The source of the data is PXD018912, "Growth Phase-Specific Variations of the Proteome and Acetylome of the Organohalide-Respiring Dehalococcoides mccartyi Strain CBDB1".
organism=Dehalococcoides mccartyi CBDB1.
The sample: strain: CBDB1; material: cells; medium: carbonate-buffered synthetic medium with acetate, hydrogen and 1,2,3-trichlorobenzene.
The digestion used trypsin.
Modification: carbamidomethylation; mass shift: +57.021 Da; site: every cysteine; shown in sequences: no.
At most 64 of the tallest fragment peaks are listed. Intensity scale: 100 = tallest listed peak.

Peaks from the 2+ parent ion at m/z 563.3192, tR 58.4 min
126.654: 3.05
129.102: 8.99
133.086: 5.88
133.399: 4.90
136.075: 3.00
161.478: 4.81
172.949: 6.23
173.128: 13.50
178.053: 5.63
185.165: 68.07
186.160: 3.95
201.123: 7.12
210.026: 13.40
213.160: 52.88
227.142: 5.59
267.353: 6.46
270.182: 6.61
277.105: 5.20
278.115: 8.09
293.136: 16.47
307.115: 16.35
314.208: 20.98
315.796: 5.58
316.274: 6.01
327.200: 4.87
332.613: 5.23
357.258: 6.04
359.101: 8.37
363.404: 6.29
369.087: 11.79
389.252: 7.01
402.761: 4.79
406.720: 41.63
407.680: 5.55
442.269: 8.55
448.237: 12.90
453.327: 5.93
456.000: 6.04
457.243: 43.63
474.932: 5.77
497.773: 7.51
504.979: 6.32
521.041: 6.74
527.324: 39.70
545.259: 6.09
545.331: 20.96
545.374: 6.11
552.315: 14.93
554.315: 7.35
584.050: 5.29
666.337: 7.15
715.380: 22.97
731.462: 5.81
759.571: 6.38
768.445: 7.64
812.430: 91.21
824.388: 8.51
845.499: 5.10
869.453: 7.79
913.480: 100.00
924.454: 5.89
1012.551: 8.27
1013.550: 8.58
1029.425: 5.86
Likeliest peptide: IVTPYYLTR
How sure: 99%
Chemical formula: C54H84N12O14; Calculated monoisotopic mass: 1124.6230 Da; Precursor error: +0.8 ppm; Intensity explained: 59%; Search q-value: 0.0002; Protein's organism: Dehalococcoides mccartyi; Neutral mass: 1124.624 Da
Identified fragments: 136.075 (imm. Y), 173.128 (int(VT-CO)), 185.165 (a_2), 201.123 (int(VT)), 213.160 (b_2), 314.208 (b_3), 389.252 (y_3), 406.720 (y_6(2+)), 448.237 (y_7-H2O(2+)), 457.243 (y_7(2+)), 497.773 (y_8-H2O(2+)), 552.315 (y_4), 554.315 (p-H2O(2+)), 715.380 (y_5), 812.430 (y_6), 913.480 (y_7), 1012.551 (y_8), 1013.550 (y_8+i)